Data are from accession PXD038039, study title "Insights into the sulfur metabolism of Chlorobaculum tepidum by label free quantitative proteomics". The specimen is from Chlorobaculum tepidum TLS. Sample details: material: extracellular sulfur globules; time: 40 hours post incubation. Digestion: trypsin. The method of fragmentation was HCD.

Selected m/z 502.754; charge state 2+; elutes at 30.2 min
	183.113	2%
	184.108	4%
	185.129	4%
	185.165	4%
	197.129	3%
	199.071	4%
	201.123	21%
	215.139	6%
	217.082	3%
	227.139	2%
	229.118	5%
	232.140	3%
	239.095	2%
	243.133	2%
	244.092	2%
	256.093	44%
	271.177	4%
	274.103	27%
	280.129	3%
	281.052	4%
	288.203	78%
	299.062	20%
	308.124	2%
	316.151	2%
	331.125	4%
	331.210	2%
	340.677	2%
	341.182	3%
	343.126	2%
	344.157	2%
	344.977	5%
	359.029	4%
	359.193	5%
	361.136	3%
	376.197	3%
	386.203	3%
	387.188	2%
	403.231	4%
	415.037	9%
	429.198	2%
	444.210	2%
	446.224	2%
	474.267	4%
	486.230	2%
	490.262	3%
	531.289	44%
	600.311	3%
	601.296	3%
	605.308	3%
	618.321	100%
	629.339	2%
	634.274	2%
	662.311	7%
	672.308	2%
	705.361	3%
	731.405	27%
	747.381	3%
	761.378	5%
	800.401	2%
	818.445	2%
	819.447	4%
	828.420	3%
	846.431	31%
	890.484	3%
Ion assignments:
m/z 183.113: internal LS-H2O
m/z 199.071: internal TD-H2O
m/z 201.123: internal LS
m/z 217.082: internal TD
m/z 229.118: internal DL
m/z 244.092: internal GAD
m/z 256.093: b3-H2O+
m/z 271.177: y2-NH3+
m/z 274.103: b3+
m/z 288.203: y2+
m/z 316.151: internal DLS
m/z 331.125: internal SGAD
m/z 359.193: a4+
m/z 386.203: y3-NH3+
m/z 387.188: b4+
m/z 403.231: y3+
m/z 474.267: y4+
m/z 531.289: y5+
m/z 600.311: y6-H2O+
m/z 601.296: y6-NH3+
m/z 618.321: y6+
m/z 731.405: y7+
m/z 828.420: y8-H2O+
m/z 846.431: y8+
Likeliest peptide: GTDLSGADLR
Estimated probability: 99%
Modifications: none; Protein match: Pentapeptide repeat family protein (CT0918, Q8KDX6); Protein positions: 109-118; Order not fixed by the main ion series: G1-T2, L9-R10